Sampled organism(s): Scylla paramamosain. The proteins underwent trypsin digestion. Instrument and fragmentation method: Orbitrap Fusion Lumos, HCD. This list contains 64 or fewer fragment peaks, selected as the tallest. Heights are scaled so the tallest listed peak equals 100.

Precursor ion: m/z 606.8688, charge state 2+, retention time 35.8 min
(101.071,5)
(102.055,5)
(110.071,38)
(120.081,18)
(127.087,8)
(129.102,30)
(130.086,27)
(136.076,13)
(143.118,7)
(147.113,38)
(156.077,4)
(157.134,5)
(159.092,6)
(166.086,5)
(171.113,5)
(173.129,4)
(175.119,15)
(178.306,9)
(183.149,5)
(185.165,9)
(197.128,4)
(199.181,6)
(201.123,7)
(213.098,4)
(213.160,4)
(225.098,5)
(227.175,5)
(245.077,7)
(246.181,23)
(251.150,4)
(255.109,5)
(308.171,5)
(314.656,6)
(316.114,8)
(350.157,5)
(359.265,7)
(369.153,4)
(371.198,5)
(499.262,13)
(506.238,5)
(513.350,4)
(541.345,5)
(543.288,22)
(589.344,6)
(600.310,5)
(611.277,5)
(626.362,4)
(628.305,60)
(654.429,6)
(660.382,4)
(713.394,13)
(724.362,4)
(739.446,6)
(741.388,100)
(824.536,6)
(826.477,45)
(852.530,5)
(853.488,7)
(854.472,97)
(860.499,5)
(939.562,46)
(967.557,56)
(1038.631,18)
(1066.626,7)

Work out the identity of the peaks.
| m/z | ion |
|---|---|
| 147.113 | y1+ |
| 246.181 | y2+ |
| 359.265 | y3+ |
| 499.262 | b4+ |
| 628.305 | b5+ |
| 314.656 | b5++ |
| 741.388 | b6+ |
| 371.198 | b6++ |
| 854.472 | b7+ |
| 967.557 | b8+ |
| 1066.626 | b9+ |
| 129.102 | y1-H2O+ |
| 130.086 | y1-NH3+ |
| 255.109 | b2-NH3+ |
| 369.153 | b3-NH3+ |
| 611.277 | b5-NH3+ |
| 724.362 | b6-NH3+ |
| 600.310 | a5+ |
| 713.394 | a6+ |
| 826.477 | a7+ |
| 939.562 | a8+ |
| 1038.631 | a9+ |
| 185.165 | internal LV-CO |
| 199.181 | internal LI-CO |
| 213.160 | internal LV |
| 227.175 | internal LI |
| 102.055 | imm(E) |

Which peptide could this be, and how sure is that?
1. DRNIELILVK, firm, 99%

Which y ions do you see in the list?
y1, y2 and y3.

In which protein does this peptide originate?
CS domain-containing protein (O3P69_017056, A0AAW0TTM1), residues 116 to 125.

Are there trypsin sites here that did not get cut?
The chain stayed uncut after R2, which makes 1.